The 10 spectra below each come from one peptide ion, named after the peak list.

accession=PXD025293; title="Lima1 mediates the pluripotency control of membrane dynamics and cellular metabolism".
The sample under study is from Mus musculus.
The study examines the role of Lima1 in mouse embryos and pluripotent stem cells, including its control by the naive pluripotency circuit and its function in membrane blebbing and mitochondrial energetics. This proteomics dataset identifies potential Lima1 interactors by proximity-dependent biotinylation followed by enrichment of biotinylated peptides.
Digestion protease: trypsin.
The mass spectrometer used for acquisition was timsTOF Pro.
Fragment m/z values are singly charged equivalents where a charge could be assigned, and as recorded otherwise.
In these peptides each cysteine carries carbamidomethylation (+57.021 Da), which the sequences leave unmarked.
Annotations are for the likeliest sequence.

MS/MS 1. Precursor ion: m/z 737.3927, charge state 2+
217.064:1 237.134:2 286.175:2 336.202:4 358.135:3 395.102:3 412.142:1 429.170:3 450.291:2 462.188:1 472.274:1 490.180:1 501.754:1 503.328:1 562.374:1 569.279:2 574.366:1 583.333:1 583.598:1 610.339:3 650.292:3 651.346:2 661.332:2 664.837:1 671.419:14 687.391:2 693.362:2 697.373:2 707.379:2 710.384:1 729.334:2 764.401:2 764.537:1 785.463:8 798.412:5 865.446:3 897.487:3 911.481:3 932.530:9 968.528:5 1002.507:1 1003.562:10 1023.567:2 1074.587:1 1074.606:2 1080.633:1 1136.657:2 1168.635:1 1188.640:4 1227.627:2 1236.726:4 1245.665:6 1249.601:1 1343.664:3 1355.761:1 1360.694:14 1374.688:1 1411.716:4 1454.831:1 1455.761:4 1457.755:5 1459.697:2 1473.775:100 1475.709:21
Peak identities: 1473.775: parent; 865.446: y8; 286.175: b3; 651.346: y12^2; 693.362: y6; 764.401: y7; 501.754: y9^2; 710.384: b7; 1002.507: y9; 472.274: b5
Peptide call: TALVSHTAGSVQFR
Match confidence: 0.90
Could also be: none found
Formula: C64H104N20O20
Bonds covered: 6 of 13
From protein: Gamma-tubulin complex component 6 (Tubgcp6, G5E8P0)
Taxon: Mus musculus

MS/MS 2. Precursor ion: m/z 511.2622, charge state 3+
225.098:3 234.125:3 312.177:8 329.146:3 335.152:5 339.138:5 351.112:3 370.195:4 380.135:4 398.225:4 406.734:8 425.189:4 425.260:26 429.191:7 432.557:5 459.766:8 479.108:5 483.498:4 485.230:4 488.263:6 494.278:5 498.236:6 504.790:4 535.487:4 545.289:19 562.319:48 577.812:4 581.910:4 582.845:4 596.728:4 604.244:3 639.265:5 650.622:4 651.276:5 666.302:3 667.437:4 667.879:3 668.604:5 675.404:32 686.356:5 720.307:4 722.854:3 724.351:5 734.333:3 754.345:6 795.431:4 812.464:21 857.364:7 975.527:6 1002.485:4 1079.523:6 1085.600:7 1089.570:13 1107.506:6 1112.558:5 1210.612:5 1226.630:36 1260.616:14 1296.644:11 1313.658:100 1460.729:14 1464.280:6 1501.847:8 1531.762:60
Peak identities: 1313.658: y10; 1531.762: parent; 562.319: y4; 1226.630: y9; 675.404: y5; 425.260: y3; 812.464: y6; 545.289: y8^2; 1460.729: y11; 1089.570: y8; 1296.644: y10-NH3; 312.177: y2; 406.734: y6^2; 857.364: b7; 429.191: b7^2; 975.527: y7; 488.263: y7^2; 1107.506: b9; 339.138: internal-SHN; 720.307: b6; 795.431: y6-NH3; 425.189: b4-H2O; 398.225: y6-NH3^2; 225.098: internal-SH
Peptide call: AFSHNYHLHIHR
Match confidence: 0.99
Could also be: none found
Formula: C70H98N24O16
Bonds covered: 10 of 11
From protein: Predicted gene, EG630579 (Zfp808, Q6P8L0)
Taxon: Mus musculus

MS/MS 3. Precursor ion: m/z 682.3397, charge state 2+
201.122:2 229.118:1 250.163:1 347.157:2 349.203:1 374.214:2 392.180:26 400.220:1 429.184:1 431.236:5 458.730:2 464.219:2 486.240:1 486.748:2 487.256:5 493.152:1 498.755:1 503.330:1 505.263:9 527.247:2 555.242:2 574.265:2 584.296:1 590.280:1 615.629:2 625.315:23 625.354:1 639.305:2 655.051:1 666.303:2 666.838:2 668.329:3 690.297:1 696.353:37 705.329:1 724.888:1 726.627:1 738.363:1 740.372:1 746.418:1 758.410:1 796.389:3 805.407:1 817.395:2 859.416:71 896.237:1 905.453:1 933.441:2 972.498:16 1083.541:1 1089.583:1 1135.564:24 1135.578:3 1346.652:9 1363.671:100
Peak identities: 1363.671: parent; 859.416: y9; 696.353: y8; 392.180: b3; 1135.564: y11; 625.315: y7; 972.498: y10; 505.263: b4; 431.236: y5; 487.256: b4-H2O; 668.329: b5; 796.389: b7; 933.441: b8; 201.122: a2; 374.214: y4; 486.748: y10^2; 229.118: b2; 905.453: a8
Peptide call: DLYIYAGHGAGAR
Match confidence: 0.99
Could also be: none found
Formula: C61H90N18O18
Bonds covered: 8 of 12
From protein: Separin (Espl1, P60330)
Taxon: Mus musculus

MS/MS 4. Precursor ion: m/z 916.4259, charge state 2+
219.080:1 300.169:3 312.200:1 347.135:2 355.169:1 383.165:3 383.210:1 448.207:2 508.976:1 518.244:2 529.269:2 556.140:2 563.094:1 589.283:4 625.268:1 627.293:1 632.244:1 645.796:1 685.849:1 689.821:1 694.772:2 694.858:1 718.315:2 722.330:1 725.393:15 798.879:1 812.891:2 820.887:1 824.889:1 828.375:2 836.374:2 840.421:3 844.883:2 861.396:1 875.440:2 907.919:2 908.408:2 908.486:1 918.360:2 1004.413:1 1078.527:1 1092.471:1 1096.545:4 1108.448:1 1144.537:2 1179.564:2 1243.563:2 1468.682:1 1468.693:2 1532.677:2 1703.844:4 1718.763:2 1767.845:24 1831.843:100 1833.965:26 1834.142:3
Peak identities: 1831.843: parent; 725.393: y7; 1096.545: y10; 589.283: b5; 840.421: y8; 300.169: b2; 1532.677: y14; 907.919: parent-NH3^2; 1243.563: y11; 1718.763: y15; 718.315: b6-H2O; 518.244: b4; 529.269: y5; 1078.527: y10-H2O; 1468.682: y14-CH4SO; 383.210: b3-CH4SO
Peptide call: LWM(ox)AAM(ox)QQDPVASSHK
Match confidence: 0.99
Could also be: none found
Formula: C78H122N22O25S2
Bonds covered: 8 of 15
From protein: Glutathione S-transferase omega-1 (Gsto1, O09131)
Taxon: Mus musculus

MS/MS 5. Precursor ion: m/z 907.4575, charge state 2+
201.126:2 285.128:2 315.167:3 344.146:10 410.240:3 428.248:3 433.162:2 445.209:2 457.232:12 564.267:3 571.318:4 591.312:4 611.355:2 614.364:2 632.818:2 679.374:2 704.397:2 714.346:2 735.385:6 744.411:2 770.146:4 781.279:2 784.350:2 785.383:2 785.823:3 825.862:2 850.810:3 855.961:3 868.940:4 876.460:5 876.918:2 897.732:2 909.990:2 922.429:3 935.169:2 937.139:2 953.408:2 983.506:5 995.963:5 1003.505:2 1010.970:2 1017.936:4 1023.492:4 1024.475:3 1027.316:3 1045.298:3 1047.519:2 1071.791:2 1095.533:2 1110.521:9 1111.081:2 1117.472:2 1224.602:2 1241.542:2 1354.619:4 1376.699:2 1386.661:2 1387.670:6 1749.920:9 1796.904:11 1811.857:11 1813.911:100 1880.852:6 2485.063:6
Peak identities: 1813.911: parent; 1110.521: y10; 1023.492: y9; 591.312: b5; 410.240: b4-H2O; 428.248: b4; 315.167: b3; 922.429: y8; 785.383: y7; 704.397: b6; 1386.661: y12; 1376.699: b12
Peptide call: INSIYLSTHSFLGSM(ox)K
Match confidence: 0.90
Could also be: none found
Formula: C81H128N20O25S
Bonds covered: 8 of 15
From protein: WD repeat-containing protein 19 (Wdr19, Q3UGF1)
Taxon: Mus musculus

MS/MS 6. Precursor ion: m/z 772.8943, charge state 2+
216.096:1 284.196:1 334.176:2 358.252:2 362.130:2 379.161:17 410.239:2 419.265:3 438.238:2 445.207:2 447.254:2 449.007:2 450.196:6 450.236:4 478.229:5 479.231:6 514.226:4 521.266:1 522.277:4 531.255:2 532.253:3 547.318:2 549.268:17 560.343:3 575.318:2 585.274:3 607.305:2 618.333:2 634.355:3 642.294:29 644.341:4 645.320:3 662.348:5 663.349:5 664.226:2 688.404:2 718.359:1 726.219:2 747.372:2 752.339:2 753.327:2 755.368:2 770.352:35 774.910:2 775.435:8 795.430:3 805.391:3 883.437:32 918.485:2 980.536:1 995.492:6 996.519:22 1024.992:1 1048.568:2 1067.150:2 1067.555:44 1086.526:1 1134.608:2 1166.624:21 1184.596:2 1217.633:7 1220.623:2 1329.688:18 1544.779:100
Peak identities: 1544.779: parent; 1067.555: y10; 770.352: y7; 883.437: y8; 642.294: y6; 996.519: y9; 1166.624: y11; 1329.688: y12; 549.268: b5; 379.161: b3; 775.435: b7; 478.229: b4; 662.348: b6; 450.236: a4; 644.341: b6-H2O; 645.320: b6-NH3; 634.355: a6; 585.274: y5; 752.339: y7-H2O; 531.255: b5-H2O; 753.327: y7-NH3; 334.176: internal-YVA; 1184.596: b11; 362.130: b3-NH3; 216.096: b2; 284.196: internal-VAL
Peptide call: SQYVALLQGSHADR
Match confidence: 0.99
Could also be: none found
Formula: C66H105N21O22
Bonds covered: 9 of 13
From protein: Left-right determination factor 2 (Lefty2, P57785)
Taxon: Mus musculus

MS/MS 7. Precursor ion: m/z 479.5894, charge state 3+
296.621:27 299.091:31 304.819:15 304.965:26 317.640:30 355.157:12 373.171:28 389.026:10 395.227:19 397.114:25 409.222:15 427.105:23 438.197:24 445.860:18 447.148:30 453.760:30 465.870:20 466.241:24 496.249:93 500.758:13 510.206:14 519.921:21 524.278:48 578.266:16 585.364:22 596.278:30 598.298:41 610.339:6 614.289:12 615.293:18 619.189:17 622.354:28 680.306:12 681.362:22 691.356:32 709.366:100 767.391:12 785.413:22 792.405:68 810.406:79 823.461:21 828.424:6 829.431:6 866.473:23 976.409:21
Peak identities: 709.366: b6-H2O; 496.249: y4; 810.406: b7-H2O; 524.278: y9^2; 596.278: b5-H2O; 823.461: y7; 409.222: y3; 614.289: b5; 829.431: b7 M+1; 828.424: b7
Peptide call: EIFHSLTISFSR
Match confidence: 0.90
Could also be: none found
Formula: C66H101N17O19
Bonds covered: 5 of 11
From protein: DNA polymerase epsilon catalytic subunit A (Pole, Q9WVF7)
Taxon: Mus musculus

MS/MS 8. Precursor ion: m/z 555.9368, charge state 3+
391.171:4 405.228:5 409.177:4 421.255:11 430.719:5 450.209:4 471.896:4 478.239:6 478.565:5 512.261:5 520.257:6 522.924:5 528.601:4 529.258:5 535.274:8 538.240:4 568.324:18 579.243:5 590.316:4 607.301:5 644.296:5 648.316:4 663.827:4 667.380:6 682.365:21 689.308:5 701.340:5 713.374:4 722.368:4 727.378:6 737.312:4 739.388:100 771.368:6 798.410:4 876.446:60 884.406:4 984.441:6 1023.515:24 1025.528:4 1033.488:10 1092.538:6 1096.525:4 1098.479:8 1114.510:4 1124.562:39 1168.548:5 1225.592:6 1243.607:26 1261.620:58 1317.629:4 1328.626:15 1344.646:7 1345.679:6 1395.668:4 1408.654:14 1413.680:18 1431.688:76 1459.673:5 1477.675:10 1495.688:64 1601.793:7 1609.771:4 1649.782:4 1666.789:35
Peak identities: 739.388: y6; 1431.688: y12-CH4SO; 1495.688: y12; 876.446: y7; 1261.620: y10; 1124.562: y9; 1243.607: y10-H2O; 1023.515: y8; 682.365: y5; 568.324: y4; 1408.654: y11; 421.255: y3; 1477.675: y12-H2O; 1098.479: b10; 478.239: b5-CH4SO; 984.441: b9; 512.261: y8^2
Peptide call: GLSM(ox)HTFHGNFFVR
Match confidence: 0.99
Could also be: none found
Formula: C76H108N22O19S
Bonds covered: 10 of 13
From protein: SEC24 homolog B, COPII coat complex component (Sec24b, Q80ZX0)
Taxon: Mus musculus

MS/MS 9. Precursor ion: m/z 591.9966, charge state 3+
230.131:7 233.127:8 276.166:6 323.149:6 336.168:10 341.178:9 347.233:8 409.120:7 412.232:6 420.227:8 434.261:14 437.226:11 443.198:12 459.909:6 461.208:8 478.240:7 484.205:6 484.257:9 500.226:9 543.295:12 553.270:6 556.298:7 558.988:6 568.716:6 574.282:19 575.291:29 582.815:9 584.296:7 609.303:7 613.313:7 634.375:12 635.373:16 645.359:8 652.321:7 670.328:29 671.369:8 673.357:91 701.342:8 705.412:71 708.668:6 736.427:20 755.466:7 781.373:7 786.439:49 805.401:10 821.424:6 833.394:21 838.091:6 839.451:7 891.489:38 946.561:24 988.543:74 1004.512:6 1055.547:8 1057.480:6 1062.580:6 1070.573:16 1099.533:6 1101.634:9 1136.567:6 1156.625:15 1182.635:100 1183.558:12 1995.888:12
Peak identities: 673.357: b5; 988.543: y9; 705.412: y7; 786.439: b6; 891.489: y8; 574.282: b4; 434.261: y4; 634.375: y6; 443.198: b3-H2O; 437.226: internal-HWL; 1101.634: y10; 645.359: a5; 461.208: b3; 347.233: y3
Peptide call: HHWLVLPWASISSLK
Match confidence: 0.99
Could also be: none found
Formula: C86H128N22O19
Bonds covered: 9 of 14
From protein: Aprataxin (Aptx, Q7TQC5)
Taxon: Mus musculus

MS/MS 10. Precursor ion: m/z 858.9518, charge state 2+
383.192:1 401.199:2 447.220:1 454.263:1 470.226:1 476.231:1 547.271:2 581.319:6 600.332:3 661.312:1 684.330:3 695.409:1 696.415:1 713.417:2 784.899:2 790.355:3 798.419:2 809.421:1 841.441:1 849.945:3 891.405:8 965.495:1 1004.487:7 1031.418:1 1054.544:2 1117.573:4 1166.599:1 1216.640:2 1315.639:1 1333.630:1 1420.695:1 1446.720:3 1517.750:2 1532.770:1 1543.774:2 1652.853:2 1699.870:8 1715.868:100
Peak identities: 891.405: y8; 1004.487: y9; 1117.573: y10; 849.945: parent-H2O^2; 600.332: b6; 790.355: y7; 713.417: b7; 1216.640: y11; 695.409: b7-H2O; 447.220: y4; 383.192: b4-NH3; 661.312: y6
Peptide call: IQSATVLLTEDVNDAK
Match confidence: 0.90
Could also be: none found
Formula: C73H125N19O28
Bonds covered: 7 of 15
From protein: F-box only protein 22 (Fbxo22, Q78JE5)
Taxon: Mus musculus